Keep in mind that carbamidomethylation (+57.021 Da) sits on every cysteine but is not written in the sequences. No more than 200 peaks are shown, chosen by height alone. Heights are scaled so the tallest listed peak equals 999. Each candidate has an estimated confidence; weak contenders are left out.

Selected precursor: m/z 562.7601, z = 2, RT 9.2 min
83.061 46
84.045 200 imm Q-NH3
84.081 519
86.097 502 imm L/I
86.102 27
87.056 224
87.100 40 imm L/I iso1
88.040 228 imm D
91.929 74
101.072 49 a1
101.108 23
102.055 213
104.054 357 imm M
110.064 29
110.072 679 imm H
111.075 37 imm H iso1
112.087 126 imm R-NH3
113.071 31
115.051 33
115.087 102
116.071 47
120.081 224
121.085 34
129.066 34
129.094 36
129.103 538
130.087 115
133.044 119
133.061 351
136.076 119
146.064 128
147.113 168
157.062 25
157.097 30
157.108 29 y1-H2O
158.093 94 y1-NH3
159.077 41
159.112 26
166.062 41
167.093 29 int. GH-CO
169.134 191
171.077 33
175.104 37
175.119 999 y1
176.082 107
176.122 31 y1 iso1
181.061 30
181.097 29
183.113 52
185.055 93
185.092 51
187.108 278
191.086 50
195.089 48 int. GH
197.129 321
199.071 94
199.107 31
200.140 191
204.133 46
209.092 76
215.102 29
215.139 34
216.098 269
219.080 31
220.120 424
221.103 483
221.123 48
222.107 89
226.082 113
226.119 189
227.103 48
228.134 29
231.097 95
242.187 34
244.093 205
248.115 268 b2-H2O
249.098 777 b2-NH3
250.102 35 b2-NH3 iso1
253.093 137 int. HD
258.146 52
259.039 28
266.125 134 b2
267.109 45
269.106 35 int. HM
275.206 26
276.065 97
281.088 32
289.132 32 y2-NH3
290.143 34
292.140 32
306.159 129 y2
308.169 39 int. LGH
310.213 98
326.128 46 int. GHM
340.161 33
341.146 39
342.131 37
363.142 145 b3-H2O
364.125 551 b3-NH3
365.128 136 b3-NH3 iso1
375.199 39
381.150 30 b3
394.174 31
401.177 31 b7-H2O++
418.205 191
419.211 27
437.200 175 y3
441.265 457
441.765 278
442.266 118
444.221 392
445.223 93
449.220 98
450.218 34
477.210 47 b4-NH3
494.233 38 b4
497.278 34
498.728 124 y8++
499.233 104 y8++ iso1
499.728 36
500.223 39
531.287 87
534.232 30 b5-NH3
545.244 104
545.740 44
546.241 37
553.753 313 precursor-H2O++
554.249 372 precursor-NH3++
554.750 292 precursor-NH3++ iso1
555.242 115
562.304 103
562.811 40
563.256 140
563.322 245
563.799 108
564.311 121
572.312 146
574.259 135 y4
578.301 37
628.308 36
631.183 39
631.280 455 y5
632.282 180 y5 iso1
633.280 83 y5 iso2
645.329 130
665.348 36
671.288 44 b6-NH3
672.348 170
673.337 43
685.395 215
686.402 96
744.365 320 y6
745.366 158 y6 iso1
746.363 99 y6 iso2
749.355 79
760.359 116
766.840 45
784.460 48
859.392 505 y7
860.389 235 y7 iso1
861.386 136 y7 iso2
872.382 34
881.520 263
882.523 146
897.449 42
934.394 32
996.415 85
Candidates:
1. QHDLGHMMR (99%)
Chemical formula: C45H73N17O13S2; Error: +3.7 ppm; Explained intensity: 44%; Bond coverage: 8 of 8; From protein: Fibronectin (Fn1, P11276); Residues: 487-495; Taxon: Mus musculus; Measured neutral mass: 1123.506 Da; Residues the ladder does not order: none

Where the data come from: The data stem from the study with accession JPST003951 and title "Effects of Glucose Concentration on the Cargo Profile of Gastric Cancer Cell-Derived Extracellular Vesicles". Material from Mus musculus was analysed. Experimental condition: strain: GAN-KP gastric cancer cells; material: extracellular vesicles from conditioned medium. Digestion: trypsin. Instrument for these spectra: Q Exactive.